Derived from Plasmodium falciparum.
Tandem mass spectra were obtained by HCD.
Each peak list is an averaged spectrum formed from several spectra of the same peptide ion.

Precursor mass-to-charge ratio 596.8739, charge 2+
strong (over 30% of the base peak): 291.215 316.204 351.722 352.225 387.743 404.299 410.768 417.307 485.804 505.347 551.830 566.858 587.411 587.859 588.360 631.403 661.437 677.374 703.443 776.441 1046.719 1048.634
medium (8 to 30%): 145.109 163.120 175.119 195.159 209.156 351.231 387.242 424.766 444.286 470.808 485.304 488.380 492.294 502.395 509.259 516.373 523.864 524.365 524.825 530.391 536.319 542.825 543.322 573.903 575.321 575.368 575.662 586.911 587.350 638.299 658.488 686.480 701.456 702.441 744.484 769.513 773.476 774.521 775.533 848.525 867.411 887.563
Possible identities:
1. [iTRAQ4plex]-K[iTRAQ4plex]VGQFLGR, probability 99%
Calculated mass: 1191.7332 Da; Matched intensity: 20%; Bond coverage: 5 of 7; Protein's organism: Plasmodium falciparum; Order not fixed by the main ion series: G3-Q4, L6-G7
Annotation: whole tag (145.109); y1 (175.119); b4++ (351.231); b1 (417.307); b5++ (424.766); a2 (488.380); y4 (492.294); b2 (516.373); precursor-NH3++ (588.360); y6 (677.374); b4 (701.456); y7 (776.441); b5 (848.525)